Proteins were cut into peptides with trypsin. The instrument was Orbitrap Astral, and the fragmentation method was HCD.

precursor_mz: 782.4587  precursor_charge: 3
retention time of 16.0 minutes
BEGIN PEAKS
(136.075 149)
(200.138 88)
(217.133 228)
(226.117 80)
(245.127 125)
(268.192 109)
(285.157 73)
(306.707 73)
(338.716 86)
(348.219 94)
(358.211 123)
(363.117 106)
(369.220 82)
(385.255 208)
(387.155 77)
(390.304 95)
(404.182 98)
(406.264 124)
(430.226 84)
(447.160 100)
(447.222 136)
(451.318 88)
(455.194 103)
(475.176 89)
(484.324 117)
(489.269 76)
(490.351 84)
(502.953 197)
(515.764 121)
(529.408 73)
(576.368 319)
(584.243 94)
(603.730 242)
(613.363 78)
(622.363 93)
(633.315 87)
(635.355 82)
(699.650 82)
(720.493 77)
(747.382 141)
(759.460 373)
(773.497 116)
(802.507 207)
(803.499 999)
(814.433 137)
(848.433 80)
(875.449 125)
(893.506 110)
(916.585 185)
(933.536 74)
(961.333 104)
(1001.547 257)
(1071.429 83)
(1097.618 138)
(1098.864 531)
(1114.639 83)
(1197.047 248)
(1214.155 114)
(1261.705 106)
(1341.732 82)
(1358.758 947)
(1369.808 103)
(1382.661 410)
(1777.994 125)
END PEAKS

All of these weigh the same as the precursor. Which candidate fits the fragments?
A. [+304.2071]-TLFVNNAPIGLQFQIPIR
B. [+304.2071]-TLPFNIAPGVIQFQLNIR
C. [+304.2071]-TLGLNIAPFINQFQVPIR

Answer: C ([+304.2071]-TLGLNIAPFINQFQVPIR). In terms of matched b and y ions, the counts are 2 for A, 1 for B and 11 for C.

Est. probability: 99%
Peak assignments: 803.499 is b5; 1358.758 is y11; 759.460 is y6; 576.368 is b3; 1001.547 is y8; 385.255 is y3; 916.585 is b6; 747.382 is internal PFINQF; 1097.618 is y9-17; 406.264 is b1; 358.211 is internal PFI; 484.324 is y4; 1261.705 is y10; 1114.639 is y9; 1341.732 is y11-17; 285.157 is internal GLN